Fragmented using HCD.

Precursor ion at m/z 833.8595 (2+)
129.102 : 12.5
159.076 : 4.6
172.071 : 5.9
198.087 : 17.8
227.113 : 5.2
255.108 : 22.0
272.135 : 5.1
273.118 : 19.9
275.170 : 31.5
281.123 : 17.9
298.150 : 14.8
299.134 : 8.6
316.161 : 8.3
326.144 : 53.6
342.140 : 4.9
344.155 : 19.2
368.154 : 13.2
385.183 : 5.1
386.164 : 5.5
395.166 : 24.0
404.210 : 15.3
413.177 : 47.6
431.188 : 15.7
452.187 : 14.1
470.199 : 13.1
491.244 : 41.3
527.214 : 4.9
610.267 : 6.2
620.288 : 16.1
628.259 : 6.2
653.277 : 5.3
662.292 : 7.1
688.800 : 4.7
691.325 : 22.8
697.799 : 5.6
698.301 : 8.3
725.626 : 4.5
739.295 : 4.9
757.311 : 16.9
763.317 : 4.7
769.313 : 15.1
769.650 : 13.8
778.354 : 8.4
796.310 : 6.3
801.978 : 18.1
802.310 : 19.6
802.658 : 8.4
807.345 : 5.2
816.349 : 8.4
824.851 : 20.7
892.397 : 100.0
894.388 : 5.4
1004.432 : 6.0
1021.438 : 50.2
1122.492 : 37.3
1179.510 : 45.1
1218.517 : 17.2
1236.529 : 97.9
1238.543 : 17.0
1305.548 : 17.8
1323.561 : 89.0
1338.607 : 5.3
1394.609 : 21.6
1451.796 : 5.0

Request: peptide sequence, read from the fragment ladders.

At charge 2+, a precursor m/z of 833.8595 gives a neutral mass of 1665.704 Da.

Stepping through the y ions from the C-terminus, beginning from water plus a proton (19.018):
y? 275.170: +256.152 = a mass that would fit K + Q
y? 404.210: +129.040 = E
y? 491.244: +87.034 = S
y? 620.288: +129.044 = E
y? 691.325: +71.037 = A
y? 778.354: +87.029 = S
y? 892.397: +114.043 = maybe N, or G + G
y? 1021.438: +129.041 = E
y? 1122.492: +101.054 = T
y? 1179.510: +57.018 = G
y? 1236.529: +57.019 = G
y? 1323.561: +87.032 = S
y? 1394.609: +71.048 = A
End of the y ladder to MH+: 272.10 = a gap, not read here

b series, reading in from the N-terminus, initial value a proton (1.007):
b? 172.071: +171.064 = a mass that would fit G + N
b? 273.118: +101.047 = T
b? 344.155: +71.037 = A
b? 431.188: +87.033 = S

Partial sequence: [gap 171.064]TASGGTE[gap 114.043]SAESE[gap 256.152].

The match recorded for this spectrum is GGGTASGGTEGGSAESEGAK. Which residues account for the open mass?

171.064: GGG, 171.064 by calculation
114.043: GG, 114.043 by calculation
256.152: GAK, 256.154 by calculation
The whole peptide comes to 1665.708 Da, against 1665.704 measured.

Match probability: 0.99
Peak labels: 129.102: y1-H2O, 159.076: int(GT), 172.071: b3, 255.108: b4-H2O, 273.118: b4, 275.170: y3, 316.161: a5, 326.144: b5-H2O, 344.155: b5, 404.210: y4, 413.177: b6-H2O, 431.188: b6, 470.199: b7-H2O, 491.244: y5, 527.214: b8-H2O, 620.288: y6, 628.259: b9-H2O, 653.277: y15-H2O(2+), 662.292: y15(2+), 688.800: y16-H2O(2+), 691.325: y7, 697.799: y16(2+), 698.301: y16(2+) 13C, 757.311: b10-H2O, 778.354: y8, 824.851: p-H2O(2+), 892.397: y10, 1021.438: y11, 1122.492: y12, 1179.510: y13, 1218.517: y14-H2O, 1236.529: y14, 1305.548: y15-H2O, 1323.561: y15, 1394.609: y16